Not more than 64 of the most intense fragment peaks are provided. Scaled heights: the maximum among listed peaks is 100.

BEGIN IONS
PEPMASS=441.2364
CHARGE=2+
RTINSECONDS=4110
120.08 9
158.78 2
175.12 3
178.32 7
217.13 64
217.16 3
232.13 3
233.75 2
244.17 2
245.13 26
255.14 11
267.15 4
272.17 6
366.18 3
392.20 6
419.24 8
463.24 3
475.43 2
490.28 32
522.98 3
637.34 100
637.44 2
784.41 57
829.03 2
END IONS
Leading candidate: PFFAFPR
Reliability: almost certain
Matched intensity: 91% | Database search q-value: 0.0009 | Organism: Rhodotorula toruloides
What each peak is: immonium F (120.08) | y1 (175.12) | a2 (217.13) | b2 (245.13) | y2-NH3 (255.14) | y2 (272.17) | FFA internal (366.18) | b3 (392.20) | y3 (419.24) | b4 (463.24) | y4 (490.28) | y5 (637.34) | y6 (784.41)

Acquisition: The study's record names Yarrowia lipolytica and Rhodotorula toruloides. Enzyme: trypsin. Which fragmentation method? HCD.